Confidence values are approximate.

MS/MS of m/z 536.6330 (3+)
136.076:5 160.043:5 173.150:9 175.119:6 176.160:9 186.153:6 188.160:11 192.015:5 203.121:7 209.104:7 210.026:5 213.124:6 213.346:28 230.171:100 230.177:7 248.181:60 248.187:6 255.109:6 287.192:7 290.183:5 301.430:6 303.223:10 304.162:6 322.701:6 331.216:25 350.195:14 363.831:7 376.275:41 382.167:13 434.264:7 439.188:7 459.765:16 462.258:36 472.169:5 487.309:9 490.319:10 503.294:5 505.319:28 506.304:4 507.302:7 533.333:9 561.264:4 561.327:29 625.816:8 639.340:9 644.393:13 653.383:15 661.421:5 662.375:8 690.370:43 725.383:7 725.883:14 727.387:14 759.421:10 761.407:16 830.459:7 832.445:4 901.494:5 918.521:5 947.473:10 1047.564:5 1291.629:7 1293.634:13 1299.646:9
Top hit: (+229.16)-TMVEAADREK(+229.16)
Conf.: near certain, 99%
Matched intensity: 55%; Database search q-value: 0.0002; Measured neutral mass: 1606.877 Da; Residues the ladder does not order: none
Peaks accounted for: whole tag = 230.171, b4 = 690.370, y1 = 376.275, b2 = 462.258, b3 = 561.327, y2 = 505.319, b1 = 331.216, b5 = 761.407, y6(2+) = 459.765, y3-NH3 = 644.393, a1 = 303.223, y4-NH3 = 759.421, b7 = 947.473, y9(2+) = 639.340, a3 = 533.333, y2-H2O = 487.309, a4 = 662.375, a2 = 434.264, y5-NH3 = 830.459, y3-NH3(2+) = 322.701, y3 = 661.421, y7 = 1047.564, y6-NH3 = 901.494, y6 = 918.521, b6 = 832.445

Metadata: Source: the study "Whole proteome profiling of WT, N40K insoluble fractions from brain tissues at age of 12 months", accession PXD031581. Organism(s): Mus musculus. Recorded for this sample: run type: fraction series; material: hippocampus; time: 12 months of age; extract: RIPA-insoluble fraction (8 M urea, 2% SDS); tmt mix: wild type and N40K transgenic; fraction: 36. Proteins were subjected to digestion with trypsin. Spectra from Q Exactive HF, fragmentation method HCD.